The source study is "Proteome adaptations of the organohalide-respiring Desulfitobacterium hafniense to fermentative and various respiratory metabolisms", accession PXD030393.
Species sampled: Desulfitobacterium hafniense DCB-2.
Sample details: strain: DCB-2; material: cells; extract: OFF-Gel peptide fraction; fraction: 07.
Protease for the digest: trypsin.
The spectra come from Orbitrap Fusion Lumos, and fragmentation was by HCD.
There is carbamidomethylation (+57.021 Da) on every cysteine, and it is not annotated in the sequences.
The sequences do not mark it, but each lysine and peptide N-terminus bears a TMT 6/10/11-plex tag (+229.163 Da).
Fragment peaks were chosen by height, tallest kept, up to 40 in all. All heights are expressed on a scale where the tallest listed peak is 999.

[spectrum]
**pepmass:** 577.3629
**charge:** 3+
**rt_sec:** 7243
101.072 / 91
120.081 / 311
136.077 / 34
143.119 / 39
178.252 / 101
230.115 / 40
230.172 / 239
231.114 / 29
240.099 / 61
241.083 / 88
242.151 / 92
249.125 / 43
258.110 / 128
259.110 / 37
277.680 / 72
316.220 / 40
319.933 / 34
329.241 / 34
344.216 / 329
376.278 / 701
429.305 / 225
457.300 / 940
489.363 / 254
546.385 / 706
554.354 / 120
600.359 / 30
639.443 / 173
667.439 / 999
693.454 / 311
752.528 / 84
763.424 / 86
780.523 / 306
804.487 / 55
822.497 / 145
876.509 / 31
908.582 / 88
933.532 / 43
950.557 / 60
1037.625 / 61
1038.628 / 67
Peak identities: 667.439: b4; 457.300: b2; 546.385: y3; 376.278: y1; 344.216: b1; 120.081: imm F; 693.454: y4; 780.523: b5; 489.363: y2; 230.172: cleaved tag; 429.305: a2; 639.443: a4; 822.497: y5; 258.110: QE internal; 554.354: b3; 242.151: LQ internal; 101.072: imm Q; 908.582: b6; 752.528: a5; 1038.628: b7 13C; 240.099: QE-H2O internal; 1037.625: b7; 950.557: y6; 804.487: y5-H2O; 933.532: y6-NH3; 230.115: QE-CO internal; 316.220: a1
Likeliest peptide: NIPLLQEFGIK - 99%
Elemental formula: C76[13C]8H138N16[15N]2O20; Monoisotopic mass: 1729.0544 Da; Precursor mass error: +7.2 ppm; Matched intensity: 91%; Cleavages seen: 10 of 10; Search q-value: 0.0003